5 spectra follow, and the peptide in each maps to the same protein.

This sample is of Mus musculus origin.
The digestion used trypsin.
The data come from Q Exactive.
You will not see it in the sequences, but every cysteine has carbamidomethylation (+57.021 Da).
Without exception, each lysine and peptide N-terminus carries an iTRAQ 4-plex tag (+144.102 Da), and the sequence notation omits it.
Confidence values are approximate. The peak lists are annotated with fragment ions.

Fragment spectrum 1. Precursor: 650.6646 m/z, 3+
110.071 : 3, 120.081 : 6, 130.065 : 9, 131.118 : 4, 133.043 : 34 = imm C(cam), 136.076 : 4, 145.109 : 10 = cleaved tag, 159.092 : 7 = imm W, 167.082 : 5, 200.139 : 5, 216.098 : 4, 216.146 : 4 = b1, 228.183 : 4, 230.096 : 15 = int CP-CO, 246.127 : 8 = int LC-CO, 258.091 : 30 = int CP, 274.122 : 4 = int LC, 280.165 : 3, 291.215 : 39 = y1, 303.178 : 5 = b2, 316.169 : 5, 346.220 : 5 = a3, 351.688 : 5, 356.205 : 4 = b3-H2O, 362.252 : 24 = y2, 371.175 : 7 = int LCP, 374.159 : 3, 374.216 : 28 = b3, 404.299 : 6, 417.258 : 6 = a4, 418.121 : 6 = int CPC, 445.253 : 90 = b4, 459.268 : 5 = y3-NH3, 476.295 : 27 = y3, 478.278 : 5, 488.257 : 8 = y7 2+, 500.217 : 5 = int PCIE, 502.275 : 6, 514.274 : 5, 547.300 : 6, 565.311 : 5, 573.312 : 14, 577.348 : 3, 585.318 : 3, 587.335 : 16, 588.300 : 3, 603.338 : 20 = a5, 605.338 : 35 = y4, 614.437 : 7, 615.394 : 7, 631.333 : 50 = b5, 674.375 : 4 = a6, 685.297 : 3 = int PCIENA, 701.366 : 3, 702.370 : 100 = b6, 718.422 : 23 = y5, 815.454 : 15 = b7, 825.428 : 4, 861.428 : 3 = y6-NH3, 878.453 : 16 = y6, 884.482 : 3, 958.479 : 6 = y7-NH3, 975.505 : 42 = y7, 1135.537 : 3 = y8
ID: ASAAWALCPCIENAK (0.99)

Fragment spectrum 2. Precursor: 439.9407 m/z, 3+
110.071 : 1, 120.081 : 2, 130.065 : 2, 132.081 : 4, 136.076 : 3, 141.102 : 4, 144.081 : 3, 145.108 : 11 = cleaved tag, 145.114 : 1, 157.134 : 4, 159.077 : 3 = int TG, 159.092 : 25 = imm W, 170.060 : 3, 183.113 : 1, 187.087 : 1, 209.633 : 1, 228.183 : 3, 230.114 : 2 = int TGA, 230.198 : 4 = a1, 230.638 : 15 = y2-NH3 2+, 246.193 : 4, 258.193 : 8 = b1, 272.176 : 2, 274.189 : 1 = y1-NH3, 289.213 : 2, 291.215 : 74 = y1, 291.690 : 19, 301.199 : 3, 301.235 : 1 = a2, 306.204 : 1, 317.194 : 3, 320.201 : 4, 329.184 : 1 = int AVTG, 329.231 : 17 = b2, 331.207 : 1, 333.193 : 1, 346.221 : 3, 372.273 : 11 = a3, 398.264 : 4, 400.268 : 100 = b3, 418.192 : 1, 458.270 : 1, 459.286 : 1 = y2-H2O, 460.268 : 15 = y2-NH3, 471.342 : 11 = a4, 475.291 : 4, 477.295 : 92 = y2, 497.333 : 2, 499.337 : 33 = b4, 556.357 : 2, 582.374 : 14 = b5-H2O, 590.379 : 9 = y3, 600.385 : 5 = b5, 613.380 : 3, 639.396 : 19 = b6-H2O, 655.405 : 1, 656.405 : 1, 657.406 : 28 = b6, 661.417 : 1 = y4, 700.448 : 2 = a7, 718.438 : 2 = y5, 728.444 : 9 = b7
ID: LAAVTGAIWK (0.99)

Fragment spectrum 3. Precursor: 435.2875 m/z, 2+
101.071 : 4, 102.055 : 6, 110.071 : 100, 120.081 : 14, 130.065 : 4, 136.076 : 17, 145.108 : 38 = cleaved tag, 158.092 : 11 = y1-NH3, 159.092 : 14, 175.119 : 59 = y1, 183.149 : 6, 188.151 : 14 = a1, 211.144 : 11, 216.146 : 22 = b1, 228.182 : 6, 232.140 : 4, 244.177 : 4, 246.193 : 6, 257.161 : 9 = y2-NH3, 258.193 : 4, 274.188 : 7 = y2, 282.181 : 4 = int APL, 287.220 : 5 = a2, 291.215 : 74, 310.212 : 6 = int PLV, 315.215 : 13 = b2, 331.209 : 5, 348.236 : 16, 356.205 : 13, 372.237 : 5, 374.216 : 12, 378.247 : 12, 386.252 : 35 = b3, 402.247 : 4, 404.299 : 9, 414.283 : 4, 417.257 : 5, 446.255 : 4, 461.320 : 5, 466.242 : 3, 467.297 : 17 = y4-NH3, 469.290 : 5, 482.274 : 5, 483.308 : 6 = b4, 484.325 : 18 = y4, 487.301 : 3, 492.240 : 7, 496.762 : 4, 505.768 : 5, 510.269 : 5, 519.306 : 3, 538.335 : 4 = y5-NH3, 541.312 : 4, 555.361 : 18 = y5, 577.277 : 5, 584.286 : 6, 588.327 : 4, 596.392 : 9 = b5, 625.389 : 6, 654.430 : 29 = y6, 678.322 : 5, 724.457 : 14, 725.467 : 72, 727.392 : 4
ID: AVAPLVR (0.98)

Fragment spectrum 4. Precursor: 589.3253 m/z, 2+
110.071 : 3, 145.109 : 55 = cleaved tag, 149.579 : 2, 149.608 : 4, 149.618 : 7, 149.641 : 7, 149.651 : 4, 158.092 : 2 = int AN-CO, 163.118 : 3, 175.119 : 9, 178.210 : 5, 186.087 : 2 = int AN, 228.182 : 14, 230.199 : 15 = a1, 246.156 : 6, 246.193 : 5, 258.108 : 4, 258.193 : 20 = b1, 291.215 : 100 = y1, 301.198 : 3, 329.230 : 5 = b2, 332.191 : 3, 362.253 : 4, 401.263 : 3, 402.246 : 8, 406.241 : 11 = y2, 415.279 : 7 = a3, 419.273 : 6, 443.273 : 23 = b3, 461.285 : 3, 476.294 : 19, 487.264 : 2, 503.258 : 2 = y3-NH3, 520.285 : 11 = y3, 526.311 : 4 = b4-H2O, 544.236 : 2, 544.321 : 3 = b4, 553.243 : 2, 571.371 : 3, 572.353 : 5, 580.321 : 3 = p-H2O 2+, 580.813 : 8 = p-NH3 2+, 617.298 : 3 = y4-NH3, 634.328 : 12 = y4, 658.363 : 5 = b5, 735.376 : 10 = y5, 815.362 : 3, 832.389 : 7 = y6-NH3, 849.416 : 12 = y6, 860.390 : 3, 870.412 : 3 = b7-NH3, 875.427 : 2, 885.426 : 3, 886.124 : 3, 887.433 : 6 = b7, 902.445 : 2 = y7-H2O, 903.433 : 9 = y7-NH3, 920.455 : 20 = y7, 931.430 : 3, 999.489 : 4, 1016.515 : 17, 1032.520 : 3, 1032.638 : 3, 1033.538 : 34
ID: LANTNNDK (0.99)

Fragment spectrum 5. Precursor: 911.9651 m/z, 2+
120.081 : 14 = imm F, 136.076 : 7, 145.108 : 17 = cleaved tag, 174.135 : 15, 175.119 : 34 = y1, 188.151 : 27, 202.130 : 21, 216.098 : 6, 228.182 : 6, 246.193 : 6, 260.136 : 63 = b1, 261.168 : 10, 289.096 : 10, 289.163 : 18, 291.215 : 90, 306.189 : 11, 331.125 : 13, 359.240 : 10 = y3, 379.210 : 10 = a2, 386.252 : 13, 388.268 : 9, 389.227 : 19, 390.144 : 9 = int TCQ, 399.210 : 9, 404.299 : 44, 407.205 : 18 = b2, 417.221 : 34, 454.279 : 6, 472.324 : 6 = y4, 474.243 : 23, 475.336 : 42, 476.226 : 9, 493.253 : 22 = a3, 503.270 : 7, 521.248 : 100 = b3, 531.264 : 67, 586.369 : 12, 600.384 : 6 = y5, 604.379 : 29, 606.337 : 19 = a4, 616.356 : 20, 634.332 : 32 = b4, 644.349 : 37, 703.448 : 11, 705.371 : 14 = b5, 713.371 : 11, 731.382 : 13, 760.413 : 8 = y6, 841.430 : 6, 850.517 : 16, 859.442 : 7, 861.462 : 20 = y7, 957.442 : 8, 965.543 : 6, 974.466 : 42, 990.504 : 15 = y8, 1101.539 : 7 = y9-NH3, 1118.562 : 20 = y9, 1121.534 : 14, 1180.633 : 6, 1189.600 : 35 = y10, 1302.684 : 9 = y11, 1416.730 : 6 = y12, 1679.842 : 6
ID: DFNLAQETCQLAIR (0.99)

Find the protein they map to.
Outer dynein arm-docking complex subunit 2 (Odad2, B2RY50).

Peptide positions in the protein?
DFNLAQETCQLAIR (471-484), LAAVTGAIWK (725-734), ASAAWALCPCIENAK (849-863), LANTNNDK (923-930), AVAPLVR (957-963).

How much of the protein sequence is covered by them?
54 out of 1037 residues (5%).